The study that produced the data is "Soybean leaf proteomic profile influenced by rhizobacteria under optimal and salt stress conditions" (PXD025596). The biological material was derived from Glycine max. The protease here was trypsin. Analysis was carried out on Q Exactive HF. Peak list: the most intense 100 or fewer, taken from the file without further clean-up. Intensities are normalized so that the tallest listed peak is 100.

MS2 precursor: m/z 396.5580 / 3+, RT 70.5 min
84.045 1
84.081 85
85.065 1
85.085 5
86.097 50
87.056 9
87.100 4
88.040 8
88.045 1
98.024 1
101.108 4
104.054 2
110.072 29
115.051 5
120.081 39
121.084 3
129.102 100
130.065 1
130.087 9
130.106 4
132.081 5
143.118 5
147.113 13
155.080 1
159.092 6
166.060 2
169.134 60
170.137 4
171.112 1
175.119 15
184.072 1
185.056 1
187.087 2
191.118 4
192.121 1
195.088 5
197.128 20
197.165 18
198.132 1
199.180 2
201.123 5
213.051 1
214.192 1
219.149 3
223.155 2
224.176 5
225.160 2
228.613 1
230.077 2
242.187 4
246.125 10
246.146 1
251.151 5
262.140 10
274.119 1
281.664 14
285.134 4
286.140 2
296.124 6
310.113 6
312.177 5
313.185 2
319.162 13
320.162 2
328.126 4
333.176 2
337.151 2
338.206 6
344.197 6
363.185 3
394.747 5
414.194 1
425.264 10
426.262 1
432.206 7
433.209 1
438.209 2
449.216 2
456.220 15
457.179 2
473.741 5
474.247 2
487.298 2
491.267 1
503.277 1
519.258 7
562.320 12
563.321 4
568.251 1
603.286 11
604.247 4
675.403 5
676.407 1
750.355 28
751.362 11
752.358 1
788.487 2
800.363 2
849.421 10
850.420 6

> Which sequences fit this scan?
KIPVFFHGDK 99%

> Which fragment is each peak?
y1-H2O = 129.102 | Imm-K-NH3 = 84.081 | Imm-L/I = 86.097 | Imm-F = 120.081 | Imm-H = 110.072 | y6 = 750.355 | y4 = 456.220 | y1 = 147.113 | y3 = 319.162 | y6 M+1 = 751.362 | y5 = 603.286 | y7 = 849.421 | y2 = 262.140 | y1-NH3 = 130.087 | Imm-D = 88.040 | internal-HGD = 310.113 | y7 M+1 = 850.420 | internal-PVF = 344.197 | b2-H2O = 224.176 | y8^2 = 473.741 | Imm-K-NH3 M+1 = 85.085 | a1 = 101.108 | b2 = 242.187 | y1-H2O M+1 = 130.106 | Imm-L/I M+1 = 87.100 | Imm-F M+1 = 121.084 | y3 M+1 = 320.162 | y4-H2O = 438.209 | internal-FHGD = 457.179 | b2-NH3 = 225.160 | y8^2 M+1 = 474.247 | y6 M+2 = 752.358 | internal-PVFF = 491.267 | y4^2 = 228.613 | a2 = 214.192
Likely also present: DNGLLLHIHR (3+), giving y1 = 175.119 | b2 = 230.077 | y2 = 312.177 | y3 = 425.264 | y4 = 562.320 | y5 = 675.403 | y6 = 788.487